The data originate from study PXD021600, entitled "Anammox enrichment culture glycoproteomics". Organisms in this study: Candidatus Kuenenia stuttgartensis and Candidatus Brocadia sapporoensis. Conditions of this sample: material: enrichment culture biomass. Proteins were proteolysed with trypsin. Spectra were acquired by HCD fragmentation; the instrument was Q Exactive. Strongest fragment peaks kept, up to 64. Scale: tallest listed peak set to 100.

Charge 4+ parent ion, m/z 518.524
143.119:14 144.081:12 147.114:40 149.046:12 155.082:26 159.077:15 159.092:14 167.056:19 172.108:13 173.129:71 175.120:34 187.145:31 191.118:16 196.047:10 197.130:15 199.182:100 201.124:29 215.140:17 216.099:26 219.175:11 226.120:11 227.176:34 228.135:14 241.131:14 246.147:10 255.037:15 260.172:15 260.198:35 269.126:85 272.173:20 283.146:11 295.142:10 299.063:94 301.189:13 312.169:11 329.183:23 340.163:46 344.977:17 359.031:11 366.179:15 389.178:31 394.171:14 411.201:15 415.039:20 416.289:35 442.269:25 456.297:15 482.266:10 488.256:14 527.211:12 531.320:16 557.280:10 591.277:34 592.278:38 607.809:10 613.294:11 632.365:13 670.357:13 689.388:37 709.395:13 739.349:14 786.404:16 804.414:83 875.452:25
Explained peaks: 199.182: a2, 269.126: PGN internal, 804.414: y8, 340.163: APGN internal, 147.114: y1, 689.388: y7, 260.198: y2, 416.289: y4, 227.176: b2, 216.099: TGG internal, 442.269: b5, 875.452: y9, 329.183: ITGG internal, 531.320: y5, 786.404: y8-H2O, 411.201: PGNAA internal, 228.135: GGL internal, 632.365: y6, 226.120: APG internal, 607.809: y13++
Shortlist:
* LITGGLGSSAPGNAAN[Deamidated]GTDGVLK | 0.99
Modified residues: deamidation on N16 | Elemental formula: C87H147N25O33 | Calculated mass: 2070.0593 Da | Cleavages seen: 11 of 22 | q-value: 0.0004 | Species: Kuenenia stuttgartiensis | Measured neutral mass: 2070.067 Da | Residues the ladder does not order: T3-G5, L6-A10, P11-A14, G20-V21